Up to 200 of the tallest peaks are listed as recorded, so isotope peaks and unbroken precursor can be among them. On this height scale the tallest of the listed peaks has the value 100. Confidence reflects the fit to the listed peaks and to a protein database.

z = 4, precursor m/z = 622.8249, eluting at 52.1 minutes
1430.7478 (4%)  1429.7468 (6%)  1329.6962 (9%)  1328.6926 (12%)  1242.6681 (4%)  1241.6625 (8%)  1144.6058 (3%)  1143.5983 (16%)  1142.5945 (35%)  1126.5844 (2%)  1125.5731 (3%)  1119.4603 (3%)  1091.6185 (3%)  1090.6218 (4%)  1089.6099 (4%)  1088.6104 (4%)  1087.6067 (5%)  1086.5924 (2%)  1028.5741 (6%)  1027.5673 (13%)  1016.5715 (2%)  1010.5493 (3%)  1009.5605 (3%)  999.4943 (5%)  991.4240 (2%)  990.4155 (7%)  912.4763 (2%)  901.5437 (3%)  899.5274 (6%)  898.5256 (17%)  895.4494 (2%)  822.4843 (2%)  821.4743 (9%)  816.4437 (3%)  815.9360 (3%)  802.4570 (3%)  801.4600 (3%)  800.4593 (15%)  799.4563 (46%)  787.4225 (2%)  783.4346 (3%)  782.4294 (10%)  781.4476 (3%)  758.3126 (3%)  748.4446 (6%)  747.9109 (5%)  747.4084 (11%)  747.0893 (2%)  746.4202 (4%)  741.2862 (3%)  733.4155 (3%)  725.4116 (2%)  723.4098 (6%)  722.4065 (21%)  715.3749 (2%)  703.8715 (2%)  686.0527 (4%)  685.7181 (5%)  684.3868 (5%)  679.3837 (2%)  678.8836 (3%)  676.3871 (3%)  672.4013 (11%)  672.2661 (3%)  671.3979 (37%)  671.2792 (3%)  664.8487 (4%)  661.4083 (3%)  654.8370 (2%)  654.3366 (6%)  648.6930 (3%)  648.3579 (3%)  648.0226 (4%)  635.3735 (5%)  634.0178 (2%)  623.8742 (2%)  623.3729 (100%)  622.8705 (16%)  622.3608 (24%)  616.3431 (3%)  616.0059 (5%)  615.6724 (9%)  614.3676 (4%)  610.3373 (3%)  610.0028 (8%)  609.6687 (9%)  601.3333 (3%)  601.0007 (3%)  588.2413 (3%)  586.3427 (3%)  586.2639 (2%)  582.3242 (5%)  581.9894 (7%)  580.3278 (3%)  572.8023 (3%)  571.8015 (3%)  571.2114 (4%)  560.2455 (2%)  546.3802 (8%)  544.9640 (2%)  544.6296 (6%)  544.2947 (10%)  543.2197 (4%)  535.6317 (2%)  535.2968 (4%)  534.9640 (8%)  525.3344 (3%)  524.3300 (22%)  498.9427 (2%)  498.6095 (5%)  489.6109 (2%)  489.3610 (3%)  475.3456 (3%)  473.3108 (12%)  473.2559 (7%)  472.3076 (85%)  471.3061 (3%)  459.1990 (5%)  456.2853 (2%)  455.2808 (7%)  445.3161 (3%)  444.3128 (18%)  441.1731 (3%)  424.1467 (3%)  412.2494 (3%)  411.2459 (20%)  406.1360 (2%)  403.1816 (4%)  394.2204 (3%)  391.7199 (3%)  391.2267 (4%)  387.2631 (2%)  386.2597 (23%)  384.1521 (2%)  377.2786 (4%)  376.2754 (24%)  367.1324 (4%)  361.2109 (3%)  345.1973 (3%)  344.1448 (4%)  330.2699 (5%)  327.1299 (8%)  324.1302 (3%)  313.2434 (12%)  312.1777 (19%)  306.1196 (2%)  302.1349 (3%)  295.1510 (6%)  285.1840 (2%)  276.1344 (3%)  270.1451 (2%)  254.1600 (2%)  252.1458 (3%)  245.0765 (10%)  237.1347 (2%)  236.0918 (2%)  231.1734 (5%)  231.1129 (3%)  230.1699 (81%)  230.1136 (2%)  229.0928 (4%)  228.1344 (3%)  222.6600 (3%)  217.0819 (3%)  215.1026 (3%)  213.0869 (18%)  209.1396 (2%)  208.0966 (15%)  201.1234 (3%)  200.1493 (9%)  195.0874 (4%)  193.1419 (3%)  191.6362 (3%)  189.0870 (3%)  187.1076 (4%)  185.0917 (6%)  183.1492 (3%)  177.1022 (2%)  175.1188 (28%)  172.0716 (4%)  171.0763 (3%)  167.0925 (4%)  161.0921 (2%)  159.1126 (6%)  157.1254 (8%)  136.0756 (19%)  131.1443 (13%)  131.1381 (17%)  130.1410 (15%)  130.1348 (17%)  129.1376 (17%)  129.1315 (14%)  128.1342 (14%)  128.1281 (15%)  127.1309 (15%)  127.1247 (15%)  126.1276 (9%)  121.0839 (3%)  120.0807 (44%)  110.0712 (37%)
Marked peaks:
y1 +R: 175.1188
y2 +H: 312.1777
y3 +V: 411.2459
y4 +L: 524.3300
y5 +F: 671.3979
y6 +Q: 799.4563
y7 +V: 898.5256
y8 +E: 1027.5673
y9 +D: 1142.5945
y9^2: 571.8015
y10 +V: 1241.6625
y11 +S: 1328.6926
y11^2: 664.8487
y12 +T: 1429.7468
y12^2: 715.3749
b2 +NK(tmt): 472.3076
b3^2 +P: 285.1840
b4 +D: 684.3868
b7 +NGG: 912.4763
y2-NH3: 295.1510
y3-NH3: 394.2204
y6-NH3: 782.4294
y6-NH3^2: 391.7199
y8-H2O: 1009.5605
y8-NH3: 1010.5493
y9-NH3: 1125.5731
b2-NH3: 455.2808
b7-NH3: 895.4494
a2: 444.3128
internal SV-CO: 159.1126
internal TS-CO: 161.0921
internal TS-H2O: 171.0763
internal NG: 172.0716
internal PD-CO: 185.0917
internal SV: 187.1076
internal TS: 189.0870
internal VH-CO: 209.1396
internal PD: 213.0869
internal VD: 215.1026
internal DE-CO: 217.0819
internal VQ: 228.1344
internal NGG: 229.0928
internal VH: 237.1347
internal DE: 245.0765
internal QF: 276.1344
internal SVD: 302.1349
internal PDN: 327.1299
internal VDE: 344.1448
internal PDNG: 384.1521
internal TSVD: 403.1816
internal PDNGG: 441.1731
internal PDNGGF: 588.2413
Imm-H: 110.0712
Imm-F: 120.0807
tag ion: 230.1699
reporter ion: 126.1276
reporter ion: 127.1247
reporter ion: 127.1309
reporter ion: 128.1281
reporter ion: 128.1342
reporter ion: 129.1315
reporter ion: 129.1376
reporter ion: 130.1348
reporter ion: 130.1410
reporter ion: 131.1381
reporter ion: 131.1443
Imm-F isotope: 121.0839
tag ion isotope: 231.1734
y3 isotope: 412.2494
a2 isotope: 445.3161
b2-NH3 isotope: 456.2853
b2 isotope: 473.3108
y4 isotope: 525.3344
y5 isotope: 672.4013
y6-NH3 isotope: 783.4346
y6 isotope: 800.4593
y6 2nd isotope: 801.4600
y7 isotope: 899.5274
y8 isotope: 1028.5741
y9-NH3 isotope: 1126.5844
y9 isotope: 1143.5983
y9 2nd isotope: 1144.6058
y10 isotope: 1242.6681
y11 isotope: 1329.6962
y12 isotope: 1430.7478
Interpretation: NK(tmt)PDNGGFTSVDEVQFLVHR, 99%
PTMs: a TMT 6/10/11-plex tag on K2
Elemental formula: C107[13C]4H171N30[15N]O34
Calculated monoisotopic mass: 2487.2709 Da
Share of listed intensity explained: 59%
Backbone bonds with an ion: 16 of 19
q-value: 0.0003
Observed mass: 2487.270 Da
Order not fixed by the main ion series: N1-K2, N5-G7

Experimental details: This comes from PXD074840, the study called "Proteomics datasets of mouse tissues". The sample analysed here came from Mus musculus. Sample conditions: strain: C57BL/6N; sex: male and female mixed in TMT set. Protein cleavage by trypsin. Which instrument and fragmentation? Orbitrap Exploris 240 and HCD.